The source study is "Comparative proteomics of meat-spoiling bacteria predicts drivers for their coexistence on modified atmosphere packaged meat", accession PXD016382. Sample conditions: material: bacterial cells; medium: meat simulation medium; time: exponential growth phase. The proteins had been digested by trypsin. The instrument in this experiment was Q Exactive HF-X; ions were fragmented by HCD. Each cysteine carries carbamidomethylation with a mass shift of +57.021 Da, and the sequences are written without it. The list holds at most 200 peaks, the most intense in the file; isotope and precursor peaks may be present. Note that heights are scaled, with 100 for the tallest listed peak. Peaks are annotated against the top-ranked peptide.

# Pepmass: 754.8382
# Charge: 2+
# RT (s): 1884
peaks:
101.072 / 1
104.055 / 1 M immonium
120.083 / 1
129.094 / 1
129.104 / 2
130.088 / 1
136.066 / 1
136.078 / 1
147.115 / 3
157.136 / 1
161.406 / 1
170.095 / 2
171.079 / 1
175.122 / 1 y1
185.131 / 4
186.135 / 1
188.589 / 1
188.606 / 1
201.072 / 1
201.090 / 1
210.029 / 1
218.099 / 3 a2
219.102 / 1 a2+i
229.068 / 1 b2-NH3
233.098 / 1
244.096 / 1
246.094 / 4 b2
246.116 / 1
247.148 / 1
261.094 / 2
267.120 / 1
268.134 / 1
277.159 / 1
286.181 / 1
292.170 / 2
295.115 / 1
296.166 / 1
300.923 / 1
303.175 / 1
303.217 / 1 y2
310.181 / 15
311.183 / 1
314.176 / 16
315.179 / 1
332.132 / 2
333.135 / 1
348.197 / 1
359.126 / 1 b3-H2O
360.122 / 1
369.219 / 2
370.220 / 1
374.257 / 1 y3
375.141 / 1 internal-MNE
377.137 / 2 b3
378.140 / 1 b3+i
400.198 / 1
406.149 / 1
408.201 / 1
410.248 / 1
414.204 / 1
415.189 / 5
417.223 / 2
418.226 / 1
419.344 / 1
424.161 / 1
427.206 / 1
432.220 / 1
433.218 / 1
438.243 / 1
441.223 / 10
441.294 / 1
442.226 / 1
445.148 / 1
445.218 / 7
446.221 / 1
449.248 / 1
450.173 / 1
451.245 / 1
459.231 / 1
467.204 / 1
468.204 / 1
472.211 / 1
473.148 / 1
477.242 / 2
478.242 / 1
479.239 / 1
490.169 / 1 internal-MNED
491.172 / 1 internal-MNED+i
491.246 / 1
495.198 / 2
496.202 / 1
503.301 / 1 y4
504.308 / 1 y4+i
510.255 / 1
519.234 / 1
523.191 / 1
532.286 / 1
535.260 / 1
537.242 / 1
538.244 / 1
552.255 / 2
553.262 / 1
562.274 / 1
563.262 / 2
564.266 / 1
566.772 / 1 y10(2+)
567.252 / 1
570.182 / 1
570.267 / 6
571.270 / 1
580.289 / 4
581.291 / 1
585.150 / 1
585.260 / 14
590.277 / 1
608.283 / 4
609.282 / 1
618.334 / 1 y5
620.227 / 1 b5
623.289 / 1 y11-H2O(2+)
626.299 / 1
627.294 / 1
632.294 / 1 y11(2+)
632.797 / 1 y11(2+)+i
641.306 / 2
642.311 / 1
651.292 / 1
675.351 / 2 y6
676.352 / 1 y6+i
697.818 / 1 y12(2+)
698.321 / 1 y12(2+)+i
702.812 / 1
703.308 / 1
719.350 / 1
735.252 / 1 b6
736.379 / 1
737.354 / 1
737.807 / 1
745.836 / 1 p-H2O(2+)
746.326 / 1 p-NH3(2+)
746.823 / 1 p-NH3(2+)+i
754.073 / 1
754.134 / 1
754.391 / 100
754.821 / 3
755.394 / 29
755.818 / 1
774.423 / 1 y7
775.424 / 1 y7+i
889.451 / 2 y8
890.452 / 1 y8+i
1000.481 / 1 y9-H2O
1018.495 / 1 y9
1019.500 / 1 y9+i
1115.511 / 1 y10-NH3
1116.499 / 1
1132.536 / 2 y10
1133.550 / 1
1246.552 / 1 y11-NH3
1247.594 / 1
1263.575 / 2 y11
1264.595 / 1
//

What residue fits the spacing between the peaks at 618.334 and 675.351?
They sit 57.017 apart, and that matches glycine (G) (residue mass 57.021).

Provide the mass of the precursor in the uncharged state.
Mass (neutral) 1507.662 Da, computed as (m/z − 1.00728) × 2.

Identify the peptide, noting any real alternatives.
1. NMMNEDVGDEAKR [very strong, 99%]

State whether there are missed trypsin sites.
1 missed, following K12.

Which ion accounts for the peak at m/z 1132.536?
The peak at m/z 1132.536 is the ion y10, which here means the last 10 residues (NEDVGDEAKR), charge 1+.